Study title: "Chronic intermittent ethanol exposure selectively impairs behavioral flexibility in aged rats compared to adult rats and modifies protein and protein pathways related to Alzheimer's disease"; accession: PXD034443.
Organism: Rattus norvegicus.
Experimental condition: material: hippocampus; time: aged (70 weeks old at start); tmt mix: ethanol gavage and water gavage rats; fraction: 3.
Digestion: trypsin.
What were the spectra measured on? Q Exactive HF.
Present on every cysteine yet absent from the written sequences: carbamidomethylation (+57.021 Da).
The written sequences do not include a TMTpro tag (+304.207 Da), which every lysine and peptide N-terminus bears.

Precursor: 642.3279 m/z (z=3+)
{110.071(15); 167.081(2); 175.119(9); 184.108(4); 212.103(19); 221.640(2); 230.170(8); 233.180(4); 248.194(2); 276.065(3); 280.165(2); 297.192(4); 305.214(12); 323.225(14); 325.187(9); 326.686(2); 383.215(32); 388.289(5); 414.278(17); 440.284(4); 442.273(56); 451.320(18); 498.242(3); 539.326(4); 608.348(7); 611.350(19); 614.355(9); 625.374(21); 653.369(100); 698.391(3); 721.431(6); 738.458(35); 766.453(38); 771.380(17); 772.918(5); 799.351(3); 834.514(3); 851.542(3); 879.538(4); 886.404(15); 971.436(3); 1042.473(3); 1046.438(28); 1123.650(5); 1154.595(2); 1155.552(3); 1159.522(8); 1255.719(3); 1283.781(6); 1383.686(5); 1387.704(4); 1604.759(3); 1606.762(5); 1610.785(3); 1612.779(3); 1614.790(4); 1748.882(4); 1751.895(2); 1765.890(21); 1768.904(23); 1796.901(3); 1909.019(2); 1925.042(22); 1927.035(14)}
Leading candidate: HPNIICDCCK (confidence 0.99)
Monoisotopic mass: 1923.9614 Da | Share of listed intensity explained: 63% | Protein match: E3 ubiquitin-protein ligase MIB2 (Mib2, Q68LP1) | Protein positions: 86-95 | Species: Rattus norvegicus | Residues the ladder does not order: none
Peaks accounted for:
mz,ion
653.369,b3
442.273,b1
766.453,b4
738.458,a4
1046.438,y5
625.374,a3
212.103,internal PN
611.350,y2
451.320,y1
771.380,y3
414.278,a1
886.404,y4
110.071,immonium H
305.214,whole tag
325.187,internal PNI
1159.522,y6
539.326,b2
184.108,internal PN-CO
879.538,b5
276.065,internal CD
851.542,a5
221.640,b1 2+
1154.595,b7